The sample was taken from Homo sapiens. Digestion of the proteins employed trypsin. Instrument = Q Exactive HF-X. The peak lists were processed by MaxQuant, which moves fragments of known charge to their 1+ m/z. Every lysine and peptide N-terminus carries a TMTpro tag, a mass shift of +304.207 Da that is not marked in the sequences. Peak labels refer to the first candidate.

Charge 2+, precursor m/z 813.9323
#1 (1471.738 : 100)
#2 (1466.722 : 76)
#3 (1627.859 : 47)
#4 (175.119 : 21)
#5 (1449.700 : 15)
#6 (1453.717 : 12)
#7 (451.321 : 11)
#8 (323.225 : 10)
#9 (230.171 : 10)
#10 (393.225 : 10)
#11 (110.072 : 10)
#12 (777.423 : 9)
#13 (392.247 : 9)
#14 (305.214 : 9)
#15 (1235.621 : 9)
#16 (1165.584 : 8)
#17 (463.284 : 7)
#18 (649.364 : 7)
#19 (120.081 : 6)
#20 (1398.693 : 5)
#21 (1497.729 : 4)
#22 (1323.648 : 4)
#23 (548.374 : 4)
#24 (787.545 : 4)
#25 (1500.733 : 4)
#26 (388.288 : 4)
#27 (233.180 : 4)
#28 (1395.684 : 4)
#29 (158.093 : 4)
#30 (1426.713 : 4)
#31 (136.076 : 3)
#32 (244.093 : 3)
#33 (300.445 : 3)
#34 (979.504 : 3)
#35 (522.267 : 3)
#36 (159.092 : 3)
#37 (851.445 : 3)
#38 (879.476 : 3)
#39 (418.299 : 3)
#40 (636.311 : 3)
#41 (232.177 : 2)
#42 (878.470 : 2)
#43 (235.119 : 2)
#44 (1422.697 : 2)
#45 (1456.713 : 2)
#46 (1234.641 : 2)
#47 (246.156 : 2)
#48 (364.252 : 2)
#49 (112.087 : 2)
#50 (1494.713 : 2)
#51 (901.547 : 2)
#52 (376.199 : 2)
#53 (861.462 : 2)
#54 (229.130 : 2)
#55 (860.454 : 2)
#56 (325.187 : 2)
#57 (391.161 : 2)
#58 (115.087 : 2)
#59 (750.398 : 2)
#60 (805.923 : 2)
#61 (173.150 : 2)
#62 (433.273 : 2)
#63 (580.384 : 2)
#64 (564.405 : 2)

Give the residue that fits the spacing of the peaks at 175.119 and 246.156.
The gap equals 71.037 and corresponds to alanine (A), which has a residue mass of 71.037.

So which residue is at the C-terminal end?
Arginine [R].

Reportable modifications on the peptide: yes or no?
None to report.

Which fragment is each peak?
m/z 112.09: imm(R-NH3)
m/z 120.08: imm(F)
m/z 158.09: y1-NH3
m/z 159.09: imm(W)
m/z 175.12: y1
m/z 229.13: y2-NH3
m/z 246.16: y2
m/z 305.21: cleaved tag
m/z 364.25: a1
m/z 376.20: y3-NH3
m/z 391.16: int(NEF)
m/z 392.25: b1
m/z 393.23: y3
m/z 463.28: b2
m/z 522.27: y4
m/z 636.31: y5
m/z 649.36: b3
m/z 777.42: b4
m/z 860.45: b5-H2O
m/z 861.46: b5-H2O iso1
m/z 878.47: b5
m/z 1234.64: b8
m/z 1235.62: y10

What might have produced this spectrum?
SAWQTLNEFAR
Certainty: 0.99